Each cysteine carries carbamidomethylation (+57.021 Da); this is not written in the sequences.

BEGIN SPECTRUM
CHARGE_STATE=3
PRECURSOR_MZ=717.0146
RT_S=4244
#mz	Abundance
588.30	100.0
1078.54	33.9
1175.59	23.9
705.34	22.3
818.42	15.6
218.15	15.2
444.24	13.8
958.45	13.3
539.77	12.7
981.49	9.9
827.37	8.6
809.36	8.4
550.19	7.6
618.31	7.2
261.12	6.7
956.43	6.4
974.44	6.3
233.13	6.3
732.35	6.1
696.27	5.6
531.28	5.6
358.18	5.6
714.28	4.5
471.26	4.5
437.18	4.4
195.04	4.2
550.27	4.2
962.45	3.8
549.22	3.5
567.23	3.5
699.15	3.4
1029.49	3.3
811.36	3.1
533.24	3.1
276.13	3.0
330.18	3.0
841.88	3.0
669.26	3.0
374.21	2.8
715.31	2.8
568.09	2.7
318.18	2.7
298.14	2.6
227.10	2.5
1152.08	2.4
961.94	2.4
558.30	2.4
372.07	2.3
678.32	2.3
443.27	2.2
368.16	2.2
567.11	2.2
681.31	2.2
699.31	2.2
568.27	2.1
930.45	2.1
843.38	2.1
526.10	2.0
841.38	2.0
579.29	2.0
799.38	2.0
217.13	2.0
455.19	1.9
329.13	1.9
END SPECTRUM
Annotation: 218.15 -> y2 +AK, 444.24 -> y4 +PE, 531.28 -> y5 +S, 618.31 -> y6 +S, 705.34 -> y7 +S, 818.42 -> y8 +L, 981.49 -> y9 +Y, 1078.54 -> y10 +P, 539.77 -> y10^2, 1175.59 -> y11 +P, 588.30 -> y11^2, 827.37 -> b7, 974.44 -> b8 +F, 579.29 -> y11-H2O^2, 329.13 -> b3-H2O, 549.22 -> b5-H2O, 550.19 -> b5-NH3, 809.36 -> b7-H2O, 956.43 -> b8-H2O, 799.38 -> a7, 227.10 -> int PE, 233.13 -> int PY-CO, 261.12 -> int PY, 298.14 -> int PEA, 318.18 -> int GFL, 358.18 -> int PPY, 368.16 -> int YGF, 374.21 -> int PYL, 455.19 -> int SYGF, 471.26 -> int PPYL
Potential peptides:
  QMSYGFLFPPYLSSSPEAK	firm
Molecular formula: C101H145N21O29S
Precursor mass error: -0.8 ppm
Intensity explained: 75%
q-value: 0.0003
Source protein: Autotaxin (Enpp2, Q9R1E6)
Protein's organism: Mus musculus

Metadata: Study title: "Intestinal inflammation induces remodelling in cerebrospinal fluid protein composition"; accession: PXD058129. Biological source: Mus musculus. Experimental condition: material: cerebrospinal fluid; extract: ENRICH-iST bead enrichment. Proteins were subjected to digestion with trypsin. Note that the instrument was Q Exactive.